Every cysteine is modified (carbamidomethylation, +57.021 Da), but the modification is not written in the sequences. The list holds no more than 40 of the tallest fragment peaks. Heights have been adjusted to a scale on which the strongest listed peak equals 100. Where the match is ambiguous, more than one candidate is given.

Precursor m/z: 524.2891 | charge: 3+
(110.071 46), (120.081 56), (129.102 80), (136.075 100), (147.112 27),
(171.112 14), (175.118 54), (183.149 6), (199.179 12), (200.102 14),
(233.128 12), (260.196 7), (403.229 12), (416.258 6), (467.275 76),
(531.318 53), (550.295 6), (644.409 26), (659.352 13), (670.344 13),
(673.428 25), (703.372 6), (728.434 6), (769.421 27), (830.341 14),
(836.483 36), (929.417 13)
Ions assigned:
* 175.118 = y1
* 416.258 = y4
* 703.372 = y7
* 670.344 = b6
* 769.421 = b7
Candidate peptides:
1. DGRLDIVVATDVAAR [90%]
Molecular formula: C66H115N21O23 | Error: -1.3 ppm | Share of listed intensity explained: 14% | Backbone bonds with an ion: 5 of 14 | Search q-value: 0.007 | Source protein: ATP-dependent RNA helicase DeaD (deaD, Q88LR1) | Observed mass: 1569.845 Da | Residues whose order the peaks leave open: D1-I6, A9-D11, V12-A14

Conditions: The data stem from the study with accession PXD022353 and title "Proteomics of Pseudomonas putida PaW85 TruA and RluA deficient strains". Taxon: Pseudomonas putida KT2440. Recorded for this sample: strain: PaW85 (KT2440 isogenic); material: whole cells; genotype: truA deletion; medium: M9 glucose + casamino acids; time: mid-log phase. Cleavage enzyme: trypsin. These spectra were measured on LTQ Orbitrap XL.